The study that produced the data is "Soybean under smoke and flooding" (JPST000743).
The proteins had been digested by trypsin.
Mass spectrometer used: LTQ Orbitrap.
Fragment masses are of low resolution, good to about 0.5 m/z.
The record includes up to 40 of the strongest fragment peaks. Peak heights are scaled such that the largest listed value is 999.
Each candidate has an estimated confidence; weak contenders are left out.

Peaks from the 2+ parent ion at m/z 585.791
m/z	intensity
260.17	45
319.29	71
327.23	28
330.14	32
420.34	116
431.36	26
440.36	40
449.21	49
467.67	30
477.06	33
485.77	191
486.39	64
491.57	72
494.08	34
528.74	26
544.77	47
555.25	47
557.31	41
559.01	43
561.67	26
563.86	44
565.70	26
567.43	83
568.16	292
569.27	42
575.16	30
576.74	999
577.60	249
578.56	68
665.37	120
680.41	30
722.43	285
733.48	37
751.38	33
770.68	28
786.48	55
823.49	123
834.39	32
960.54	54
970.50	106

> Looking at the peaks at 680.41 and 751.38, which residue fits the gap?
The gap comes to 70.97. The residue that fits is alanine (A), residue mass 71.04.

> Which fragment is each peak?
[(319.29, "y3"), (420.34, "y4"), (665.37, "y7"), (722.43, "y8"), (823.49, "y9"), (970.50, "y10"), (485.77, "y10^2+"), (449.21, "b4"), (680.41, "b7"), (751.38, "b8"), (431.36, "b4-18"), (733.48, "b8-18"), (834.39, "b9-18"), (576.74, "p-18^2+")]

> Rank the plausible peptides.
ISFTGSSATGSR
Posterior probability: 99%

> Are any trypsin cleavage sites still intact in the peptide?
No missed sites.

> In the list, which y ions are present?
y3, y4, y7, y8, y9 and y10.